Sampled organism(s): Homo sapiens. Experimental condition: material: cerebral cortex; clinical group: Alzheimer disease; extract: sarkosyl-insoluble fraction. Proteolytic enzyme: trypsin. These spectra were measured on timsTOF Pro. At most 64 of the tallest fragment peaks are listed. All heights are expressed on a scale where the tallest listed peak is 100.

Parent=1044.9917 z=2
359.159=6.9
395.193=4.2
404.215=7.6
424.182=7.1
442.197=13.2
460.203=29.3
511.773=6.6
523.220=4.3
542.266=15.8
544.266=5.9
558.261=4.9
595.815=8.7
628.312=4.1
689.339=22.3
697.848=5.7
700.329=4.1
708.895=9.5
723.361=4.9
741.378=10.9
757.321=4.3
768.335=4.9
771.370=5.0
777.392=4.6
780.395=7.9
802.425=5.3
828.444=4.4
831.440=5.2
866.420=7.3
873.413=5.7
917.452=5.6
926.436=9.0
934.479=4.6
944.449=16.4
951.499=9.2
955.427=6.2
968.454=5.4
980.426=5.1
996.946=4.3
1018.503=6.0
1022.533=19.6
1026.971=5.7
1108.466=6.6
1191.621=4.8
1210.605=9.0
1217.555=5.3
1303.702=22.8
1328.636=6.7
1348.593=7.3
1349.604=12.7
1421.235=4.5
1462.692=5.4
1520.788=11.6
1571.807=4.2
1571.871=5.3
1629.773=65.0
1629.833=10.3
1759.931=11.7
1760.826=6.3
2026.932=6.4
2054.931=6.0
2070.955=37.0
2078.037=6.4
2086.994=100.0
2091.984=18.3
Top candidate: TAADTPAIMNWDLFFTM(+15.99)K 99%
Mass error: -0.4 ppm
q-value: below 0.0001
Neutral mass: 2087.969 Da
Peak assignments:
1629.77: y(13)
460.20: b(5)
689.34: y(5)
542.27: y(4)
442.20: b(5)-18
741.38: b(8)
1348.59: y(10)
359.16: b(4)
917.45: y(7)
968.45: b(10)-18
802.43: y(6)
1217.56: y(9)
723.36: b(8)-18
395.19: y(3)